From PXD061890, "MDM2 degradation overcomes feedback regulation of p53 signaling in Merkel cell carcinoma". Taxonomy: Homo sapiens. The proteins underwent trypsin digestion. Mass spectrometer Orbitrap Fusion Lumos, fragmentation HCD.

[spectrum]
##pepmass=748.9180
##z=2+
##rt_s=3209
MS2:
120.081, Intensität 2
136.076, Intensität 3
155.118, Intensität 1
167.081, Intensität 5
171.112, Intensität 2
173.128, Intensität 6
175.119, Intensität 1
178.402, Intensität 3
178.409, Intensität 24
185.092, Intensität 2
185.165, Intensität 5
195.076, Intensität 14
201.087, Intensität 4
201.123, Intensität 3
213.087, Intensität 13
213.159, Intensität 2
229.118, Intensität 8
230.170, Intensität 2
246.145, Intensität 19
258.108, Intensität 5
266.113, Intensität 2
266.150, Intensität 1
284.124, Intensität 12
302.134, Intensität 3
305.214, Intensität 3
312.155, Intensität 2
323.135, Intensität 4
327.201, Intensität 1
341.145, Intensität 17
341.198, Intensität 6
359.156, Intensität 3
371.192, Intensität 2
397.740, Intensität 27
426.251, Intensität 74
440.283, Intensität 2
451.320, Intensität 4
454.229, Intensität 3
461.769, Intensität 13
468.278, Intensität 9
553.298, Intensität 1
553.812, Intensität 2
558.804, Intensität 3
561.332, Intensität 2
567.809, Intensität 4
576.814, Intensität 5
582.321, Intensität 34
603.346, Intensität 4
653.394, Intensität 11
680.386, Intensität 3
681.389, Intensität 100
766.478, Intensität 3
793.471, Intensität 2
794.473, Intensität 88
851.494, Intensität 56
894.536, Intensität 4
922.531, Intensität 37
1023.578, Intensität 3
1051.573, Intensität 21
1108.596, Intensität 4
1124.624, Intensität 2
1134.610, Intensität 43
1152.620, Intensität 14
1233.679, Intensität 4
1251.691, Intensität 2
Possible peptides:
1. [TMTpro]-YNVLGAETVLN | very strong
Share of listed intensity explained: 67%
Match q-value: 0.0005
Source protein: Heterogeneous nuclear ribonucleoprotein U-like protein 2 (HNRNPUL2, Q1KMD3)
Organism: Homo sapiens
Cleavage: one end was not made by the enzyme
Ion assignments:
246.145,y2
468.278,b1
582.321,b2
681.389,b3
794.473,b4
851.494,b5
922.531,b6
1051.573,b7
1152.620,b8
1251.691,b9
229.118,y2-NH3
327.201,y3-H2O
1134.610,b8-H2O
1233.679,b9-H2O
440.283,a1
653.394,a3
766.478,a4
894.536,a6
1023.578,a7
1124.624,a8
171.112,LG internal
173.128,TV-CO internal
185.165,VL-CO internal
201.087,AE internal
201.123,TV internal
213.159,VL internal
258.108,GAE internal
284.124,AET-H2O internal
302.134,AET internal
359.156,GAET internal
371.192,LGAE internal
136.076,imm(Y)
305.214,tag ion